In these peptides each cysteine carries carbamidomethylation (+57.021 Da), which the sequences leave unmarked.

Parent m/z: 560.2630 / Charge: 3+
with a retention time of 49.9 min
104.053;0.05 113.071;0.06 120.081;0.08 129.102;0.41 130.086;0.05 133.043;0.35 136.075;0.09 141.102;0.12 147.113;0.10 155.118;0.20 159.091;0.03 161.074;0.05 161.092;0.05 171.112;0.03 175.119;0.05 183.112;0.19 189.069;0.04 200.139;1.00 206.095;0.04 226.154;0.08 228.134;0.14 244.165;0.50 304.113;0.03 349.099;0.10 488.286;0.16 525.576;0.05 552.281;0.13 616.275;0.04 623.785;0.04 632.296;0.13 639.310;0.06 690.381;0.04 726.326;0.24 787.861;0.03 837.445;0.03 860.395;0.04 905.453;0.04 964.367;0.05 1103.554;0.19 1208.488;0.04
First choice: NIGMCPTCKEPFPK (firm, 99%)
Modified residues: only the fixed ones | Formula: C72H115N19O21S3 | Error: -0.3 ppm | Share of listed intensity explained: 77% | Backbone bonds with an ion: 7 of 13 | Protein match: TRAF-type zinc finger domain-containing protein 1 (TRAFD1, O14545) | Residues: 35-48 | Protein's organism: Homo sapiens | Measured neutral mass: 1677.767 Da
Ion assignments:
ion	m/z
immonium M	104.053
immonium F	120.081
y1-H2O	129.102
y1-NH3	130.086
immonium C(cam)	133.043
y1	147.113
int. GM-CO	161.074
int. IG	171.112
int. GM	189.069
a2	200.139
y2-H2O	226.154
b2	228.134
y2	244.165
int. GMC	349.099
y4	488.286
y9^2	552.281
int. PTCKE	616.275
y10-NH3^2	623.785
y10^2	632.296
y12^2	726.326
y7	905.453
y9	1103.554

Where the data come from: organism=Homo sapiens. Experimental condition: method: strong cation exchange fractionation; extract: strong cation exchange peptide fraction; fraction: SCX fraction 5. The proteins had been digested by trypsin. Frag. method: HCD.